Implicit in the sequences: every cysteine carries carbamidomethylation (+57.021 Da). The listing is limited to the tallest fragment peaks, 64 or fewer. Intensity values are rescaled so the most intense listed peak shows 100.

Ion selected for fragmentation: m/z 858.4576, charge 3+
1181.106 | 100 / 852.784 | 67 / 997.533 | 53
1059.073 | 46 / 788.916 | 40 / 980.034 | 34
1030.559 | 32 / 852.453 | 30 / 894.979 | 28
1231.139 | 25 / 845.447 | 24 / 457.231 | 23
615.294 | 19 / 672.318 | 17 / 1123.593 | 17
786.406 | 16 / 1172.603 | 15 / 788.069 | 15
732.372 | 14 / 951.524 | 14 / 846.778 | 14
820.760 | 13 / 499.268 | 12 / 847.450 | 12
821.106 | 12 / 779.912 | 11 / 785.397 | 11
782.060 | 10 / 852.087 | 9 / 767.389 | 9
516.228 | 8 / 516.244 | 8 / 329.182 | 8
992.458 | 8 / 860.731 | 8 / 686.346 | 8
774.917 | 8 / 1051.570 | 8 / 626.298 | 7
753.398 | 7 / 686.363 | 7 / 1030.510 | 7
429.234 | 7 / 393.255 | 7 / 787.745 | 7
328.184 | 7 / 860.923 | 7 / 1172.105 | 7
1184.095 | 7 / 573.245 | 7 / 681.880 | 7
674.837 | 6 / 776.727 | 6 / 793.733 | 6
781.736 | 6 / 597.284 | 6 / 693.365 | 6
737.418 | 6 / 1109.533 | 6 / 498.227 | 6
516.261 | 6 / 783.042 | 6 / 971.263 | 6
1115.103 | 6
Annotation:
393.255 → y3
737.418 → y7
997.533 → y9
499.268 → y9++
845.447 → y15++
894.979 → y16++
951.524 → y17++
980.034 → y18++
1030.559 → y19++
1059.073 → y20++
1123.593 → y21++
1181.106 → y22++
820.760 → y23+++
328.184 → b3
457.231 → b4
615.294 → b6
672.318 → b7
785.397 → b8
732.372 → b14++
788.916 → b15++
1172.105 → y22-H2O++
1172.603 → y22-NH3++
597.284 → b6-H2O
767.389 → b8-H2O
779.912 → b15-H2O++
429.234 → a4
852.453 → parent-H2O+++
852.784 → parent-NH3+++
329.182 → internal LNT
Interpretation: LVDEGTGIVLNTHNIPYGSSIFVK - 0.99
Molecular formula: C117H185N29O36
Matched intensity: 69%
Cleavages seen: 13 of 23
Order not fixed by the main ion series: L10-N14, P16-Y17, G18-I21, F22-K24

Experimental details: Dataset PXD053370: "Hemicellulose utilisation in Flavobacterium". Biological source: Flavobacterium sp. F52. Sample conditions: strain: DSM2064 (UW101); material: whole cells; medium: minimal A medium with xyloglucan. Proteins were cut into peptides with trypsin. The data come from Orbitrap Fusion.